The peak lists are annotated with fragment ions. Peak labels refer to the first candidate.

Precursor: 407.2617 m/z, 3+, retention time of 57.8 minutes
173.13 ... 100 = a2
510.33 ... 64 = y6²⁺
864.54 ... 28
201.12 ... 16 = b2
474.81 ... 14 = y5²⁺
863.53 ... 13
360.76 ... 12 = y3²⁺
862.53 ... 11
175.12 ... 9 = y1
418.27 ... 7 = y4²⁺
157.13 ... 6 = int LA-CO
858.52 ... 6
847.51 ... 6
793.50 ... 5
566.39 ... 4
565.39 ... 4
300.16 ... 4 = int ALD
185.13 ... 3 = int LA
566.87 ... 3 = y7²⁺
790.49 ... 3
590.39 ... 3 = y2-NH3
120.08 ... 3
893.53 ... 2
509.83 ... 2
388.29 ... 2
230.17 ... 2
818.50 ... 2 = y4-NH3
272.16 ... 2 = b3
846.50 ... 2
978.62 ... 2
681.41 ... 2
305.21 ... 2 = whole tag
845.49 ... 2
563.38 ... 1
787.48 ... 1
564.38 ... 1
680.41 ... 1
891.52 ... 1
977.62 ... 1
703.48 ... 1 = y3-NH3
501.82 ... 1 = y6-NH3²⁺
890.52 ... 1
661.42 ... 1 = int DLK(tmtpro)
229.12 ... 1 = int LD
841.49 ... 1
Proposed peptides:
1) SLALDLK(tmtpro)R [about even, 50%]
2) SIALDIK(tmtpro)R [about even, 50%]
The sequence fits with Ile and with Leu.
Measured neutral mass: 1218.763 Da

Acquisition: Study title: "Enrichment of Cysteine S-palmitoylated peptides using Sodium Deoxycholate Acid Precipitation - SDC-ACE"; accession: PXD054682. The study covers Acyrthosiphon pisum and Mus musculus. Carbonate membrane enrichment, NEM blocking of free cysteines, Lys-C/trypsin digestion, TMTpro labelling, SDC acid precipitation, DTT de-palmitoylation and iodoacetamide alkylation, high-pH RP fractionation into 20 fractions; nanoLC C18, Orbitrap Exploris 480, HCD. The sample: material: tissue membrane protein fraction (pooled TMT mix of six tissues); tmt channels: kidney, heart, brain, liver, brown adipose tissue, white adipose tissue (2 replicates each), tissue mixture; extract: SDC-ACE enriched de-palmitoylated peptides; method: TMTpro labelling, high pH RP fractionation, Orbitrap Exploris 480, HCD; fraction: high pH fraction 04. Digestion: trypsin. Tandem mass spectra were obtained by HCD.